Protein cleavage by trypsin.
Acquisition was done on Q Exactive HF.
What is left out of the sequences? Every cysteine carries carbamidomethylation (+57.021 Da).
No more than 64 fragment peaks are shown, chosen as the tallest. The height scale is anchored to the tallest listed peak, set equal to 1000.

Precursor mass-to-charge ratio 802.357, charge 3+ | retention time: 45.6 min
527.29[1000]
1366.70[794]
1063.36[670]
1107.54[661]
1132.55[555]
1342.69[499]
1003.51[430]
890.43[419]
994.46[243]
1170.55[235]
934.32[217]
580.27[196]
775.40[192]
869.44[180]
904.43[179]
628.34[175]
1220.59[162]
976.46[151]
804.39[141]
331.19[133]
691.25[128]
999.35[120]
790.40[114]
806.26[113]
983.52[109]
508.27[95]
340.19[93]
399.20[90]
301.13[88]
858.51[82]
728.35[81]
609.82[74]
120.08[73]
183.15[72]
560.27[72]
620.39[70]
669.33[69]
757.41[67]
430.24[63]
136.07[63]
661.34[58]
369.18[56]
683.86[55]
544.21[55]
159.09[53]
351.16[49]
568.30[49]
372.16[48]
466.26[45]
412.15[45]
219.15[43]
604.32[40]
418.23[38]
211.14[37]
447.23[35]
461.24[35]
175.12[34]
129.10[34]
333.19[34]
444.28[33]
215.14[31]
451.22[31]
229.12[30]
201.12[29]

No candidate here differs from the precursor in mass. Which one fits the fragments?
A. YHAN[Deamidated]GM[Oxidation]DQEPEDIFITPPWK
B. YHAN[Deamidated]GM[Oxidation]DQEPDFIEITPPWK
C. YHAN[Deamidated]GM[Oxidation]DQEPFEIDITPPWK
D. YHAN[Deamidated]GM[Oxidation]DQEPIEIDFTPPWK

It's D: YHAN[Deamidated]GM[Oxidation]DQEPIEIDFTPPWK.

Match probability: 0.95
What each peak is:
| m/z | ion |
|---|---|
| 120.08 | imm F |
| 129.10 | y1-H2O |
| 136.07 | imm Y |
| 159.09 | imm W |
| 183.15 | PI-CO internal |
| 201.12 | ID-CO internal |
| 211.14 | PI internal |
| 229.12 | ID internal |
| 301.13 | b2 |
| 333.19 | y2 |
| 372.16 | b3 |
| 430.24 | y3 |
| 527.29 | y4 |
| 544.21 | b5 |
| 568.30 | PIEID internal |
| 628.34 | y5 |
| 691.25 | b6 |
| 757.41 | y6-H2O |
| 775.40 | y6 |
| 806.26 | b7 |
| 890.43 | y7 |
| 934.32 | b8 |
| 1003.51 | y8 |
| 1063.36 | b9 |
| 1132.55 | y9 |
| 1342.69 | y11 |